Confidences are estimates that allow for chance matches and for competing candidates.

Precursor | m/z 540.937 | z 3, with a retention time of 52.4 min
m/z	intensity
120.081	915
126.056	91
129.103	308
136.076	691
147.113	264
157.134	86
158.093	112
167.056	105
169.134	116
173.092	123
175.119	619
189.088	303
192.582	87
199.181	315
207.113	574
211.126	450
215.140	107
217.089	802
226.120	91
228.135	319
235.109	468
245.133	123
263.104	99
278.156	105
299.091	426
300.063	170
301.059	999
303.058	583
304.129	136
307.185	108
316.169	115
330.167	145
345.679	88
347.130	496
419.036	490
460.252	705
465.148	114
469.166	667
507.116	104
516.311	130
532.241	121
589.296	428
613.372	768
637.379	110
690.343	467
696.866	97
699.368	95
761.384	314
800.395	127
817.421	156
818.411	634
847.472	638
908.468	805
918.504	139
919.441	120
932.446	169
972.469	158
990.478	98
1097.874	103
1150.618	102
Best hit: SEIMAVATGATEIGDR, probability 99%
Modified residues: none; Elemental formula: C66H113N19O26S; Theoretical neutral mass: 1619.7825 Da; Share of listed intensity explained: 25%; Cleavages seen: 10 of 15; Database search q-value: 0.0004
Assigned peaks: 158.09 is y1-NH3 | 175.12 is y1 | 189.09 is a2 | 316.17 is int IMA | 330.17 is b3 | 345.68 is y6++ | 460.25 is y4 | 532.24 is b5 | 589.30 is y5 | 690.34 is y6 | 761.38 is y7 | 800.40 is y8-H2O | 818.41 is y8 | 919.44 is y9 | 972.47 is y10-H2O | 990.48 is y10

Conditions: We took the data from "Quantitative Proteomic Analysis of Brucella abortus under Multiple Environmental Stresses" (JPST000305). The origin of the sample is Brucella abortus. Recorded for this sample: strain: 104-M; material: cells. Digestion enzyme: trypsin. Acquisition was done on Q Exactive.